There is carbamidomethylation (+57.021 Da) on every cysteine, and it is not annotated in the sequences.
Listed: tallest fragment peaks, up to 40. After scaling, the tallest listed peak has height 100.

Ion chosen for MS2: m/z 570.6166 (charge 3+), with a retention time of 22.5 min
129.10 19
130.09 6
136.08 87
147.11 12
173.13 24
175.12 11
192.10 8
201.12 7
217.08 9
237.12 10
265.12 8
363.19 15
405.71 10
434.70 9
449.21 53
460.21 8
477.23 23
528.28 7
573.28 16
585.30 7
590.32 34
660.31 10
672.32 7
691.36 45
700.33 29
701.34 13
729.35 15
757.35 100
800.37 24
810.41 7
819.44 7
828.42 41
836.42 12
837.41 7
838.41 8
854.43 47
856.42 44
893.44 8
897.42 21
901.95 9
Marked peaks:
129.10 y1-H2O
130.09 y1-NH3
136.08 imm. Y
147.11 y1
217.08 int. SE
237.12 int. YT-CO
265.12 int. YT
363.19 y3
460.21 y4-NH3
477.23 y4
528.28 b4
585.30 b5
590.32 y5
691.36 y6
700.33 b6
729.35 a7
757.35 b7
828.42 a8
836.42 y7-H2O
838.41 b8-H2O
854.43 y7
856.42 b8
First choice: LRT[Formyl]EGDGVYTLNSEK
Reliability: uncertain, 45%
Also possible: [Formyl]-LRTEGDGVYTLNSEK, uncertain, 45%; something unlisted, outside chance, 10%
Too few site-determining ions to place the modification firmly.

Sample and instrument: Sample species: Ursus arctos arctos. Sample details: material: blood plasma (EDTA); extract: 50K MWCO filter permeate. Digestion was done with trypsin. These are HCD spectra acquired on Q Exactive HF.